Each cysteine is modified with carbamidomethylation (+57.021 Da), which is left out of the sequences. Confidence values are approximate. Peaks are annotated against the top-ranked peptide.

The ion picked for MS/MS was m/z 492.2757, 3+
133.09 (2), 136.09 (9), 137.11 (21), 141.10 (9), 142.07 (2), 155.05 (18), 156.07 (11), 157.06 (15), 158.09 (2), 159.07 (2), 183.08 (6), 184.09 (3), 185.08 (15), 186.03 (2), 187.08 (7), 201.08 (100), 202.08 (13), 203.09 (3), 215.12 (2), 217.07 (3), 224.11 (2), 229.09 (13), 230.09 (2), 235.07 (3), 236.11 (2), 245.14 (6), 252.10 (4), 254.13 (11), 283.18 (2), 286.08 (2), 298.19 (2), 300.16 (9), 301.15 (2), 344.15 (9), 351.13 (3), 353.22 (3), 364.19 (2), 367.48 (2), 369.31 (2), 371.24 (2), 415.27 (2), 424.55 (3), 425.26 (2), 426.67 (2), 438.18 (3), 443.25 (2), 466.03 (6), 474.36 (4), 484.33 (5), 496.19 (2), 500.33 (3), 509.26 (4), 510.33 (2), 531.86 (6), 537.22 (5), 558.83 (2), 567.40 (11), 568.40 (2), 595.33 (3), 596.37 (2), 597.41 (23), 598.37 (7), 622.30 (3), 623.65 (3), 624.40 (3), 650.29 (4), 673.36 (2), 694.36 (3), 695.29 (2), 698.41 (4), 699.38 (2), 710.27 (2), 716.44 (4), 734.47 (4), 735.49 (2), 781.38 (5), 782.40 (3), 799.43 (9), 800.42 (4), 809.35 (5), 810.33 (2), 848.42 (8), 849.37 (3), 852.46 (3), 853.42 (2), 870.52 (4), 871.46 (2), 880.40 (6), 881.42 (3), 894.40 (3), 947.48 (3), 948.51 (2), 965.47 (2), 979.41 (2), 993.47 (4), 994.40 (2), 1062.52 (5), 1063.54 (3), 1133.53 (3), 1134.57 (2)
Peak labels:
ion	m/z
y1 +K[Label:13C(6)15N(2)]	155.05
y2 +V	254.13
y3 +V	353.22
y4 +F	500.33
y5 +P	597.41
y6 +H	734.47
y7 +N	848.42
y8 +V	947.48
y8^2	474.36
y9 +D	1062.52
y9^2	531.86
y10 +A	1133.53
y10^2	567.40
b2 +DI	229.09
y1-H2O	137.11
a2	201.08
y5 isotope	598.37
y6 isotope	735.49
y7 isotope	849.37
y8 isotope	948.51
y9 isotope	1063.54
y10 isotope	1134.57
ID: DILADVNHPFVVK[Label:13C(6)15N(2)] - 0.99
Mods: a heavy SILAC label on K13
Error: -1.2 ppm
Share of listed intensity explained: 46%
Protein: Ribosomal protein S6 kinase alpha-1 (RPS6KA1, Q15418)
Protein positions: 114-126
Stretches of unproven order: D1-I2

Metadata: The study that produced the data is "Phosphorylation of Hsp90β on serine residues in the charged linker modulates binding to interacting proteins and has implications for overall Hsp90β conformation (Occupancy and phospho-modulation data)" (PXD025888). In terms of species, the sample is from Homo sapiens. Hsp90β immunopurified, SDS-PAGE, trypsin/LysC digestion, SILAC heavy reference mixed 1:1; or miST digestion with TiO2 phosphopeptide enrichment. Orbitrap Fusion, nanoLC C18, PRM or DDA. Recorded on Orbitrap Fusion. Low-resolution MS/MS; allow 0.5 m/z on fragment masses.